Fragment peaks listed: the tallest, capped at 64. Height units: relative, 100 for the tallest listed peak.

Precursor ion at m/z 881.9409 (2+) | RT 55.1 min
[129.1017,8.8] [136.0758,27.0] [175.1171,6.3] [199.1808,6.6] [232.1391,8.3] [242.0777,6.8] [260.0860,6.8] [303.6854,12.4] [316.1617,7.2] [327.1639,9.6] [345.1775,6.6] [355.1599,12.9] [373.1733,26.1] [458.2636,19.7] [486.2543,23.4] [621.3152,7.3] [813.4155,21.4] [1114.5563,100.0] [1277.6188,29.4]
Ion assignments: 129.1017 [y1-H2O] | 136.0758 [imm(Y)] | 242.0777 [b3-H2O] | 260.0860 [b3] | 345.1775 [a4] | 355.1599 [b4-H2O] | 373.1733 [b4] | 458.2636 [a5] | 486.2543 [b5] | 813.4155 [y7] | 1114.5563 [y10] | 1277.6188 [y11]
Top candidate: DGSLLYPGFPFASYTK - 0.90
PTMs: none
Theoretical neutral mass: 1761.8614 Da
Intensity explained: 83%
Backbone bonds with an ion: 5 of 15
Precursor neutral mass: 1761.867 Da

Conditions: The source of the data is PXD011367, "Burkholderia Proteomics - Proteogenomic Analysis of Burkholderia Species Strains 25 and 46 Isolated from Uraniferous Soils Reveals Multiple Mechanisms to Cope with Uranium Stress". Source species: Burkholderia sp. H5.7(2011). Conditions of this sample: strain: SRS-46; genome: SAMN08567954; material: cells; treatment: uranyl nitrate; dose: 1000 µM uranium; time: 1 day; medium: 4 M medium with 0.04% yeast extract. Cleavage enzyme: trypsin. Instrument | Q Exactive.